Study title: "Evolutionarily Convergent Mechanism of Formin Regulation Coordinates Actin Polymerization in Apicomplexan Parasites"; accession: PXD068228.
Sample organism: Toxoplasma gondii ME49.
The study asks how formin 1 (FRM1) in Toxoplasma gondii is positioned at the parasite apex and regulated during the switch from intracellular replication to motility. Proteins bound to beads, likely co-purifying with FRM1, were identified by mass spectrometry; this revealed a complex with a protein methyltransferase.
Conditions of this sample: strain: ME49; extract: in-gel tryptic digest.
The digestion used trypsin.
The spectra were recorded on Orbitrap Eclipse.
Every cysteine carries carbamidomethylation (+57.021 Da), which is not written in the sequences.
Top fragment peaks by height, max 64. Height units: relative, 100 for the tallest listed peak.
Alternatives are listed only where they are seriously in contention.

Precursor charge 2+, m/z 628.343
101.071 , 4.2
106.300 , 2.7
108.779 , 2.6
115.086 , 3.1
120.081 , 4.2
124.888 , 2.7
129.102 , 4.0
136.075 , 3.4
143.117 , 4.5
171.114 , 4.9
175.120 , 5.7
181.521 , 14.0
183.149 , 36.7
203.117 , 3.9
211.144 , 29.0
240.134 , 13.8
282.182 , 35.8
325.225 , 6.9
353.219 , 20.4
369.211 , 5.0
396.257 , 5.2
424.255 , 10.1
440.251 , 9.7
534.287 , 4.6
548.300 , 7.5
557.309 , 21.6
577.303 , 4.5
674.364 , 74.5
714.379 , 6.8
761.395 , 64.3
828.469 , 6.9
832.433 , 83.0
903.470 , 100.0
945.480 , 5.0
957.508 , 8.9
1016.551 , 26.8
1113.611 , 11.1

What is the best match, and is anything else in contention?
AAPLAASPSPFAR (confident)

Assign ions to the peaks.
[(903.470, "y9"), (832.433, "y8"), (674.364, "y6"), (761.395, "y7"), (183.149, "internal PL-CO"), (282.182, "internal APL"), (211.144, "internal PL"), (1016.551, "y10"), (557.309, "y11 2+"), (353.219, "b4"), (240.134, "b3"), (1113.611, "y11"), (424.255, "b5"), (440.251, "internal PLAAS"), (548.300, "y11-H2O 2+"), (325.225, "a4"), (175.120, "y1"), (577.303, "y5"), (120.081, "immonium F"), (115.086, "a2")]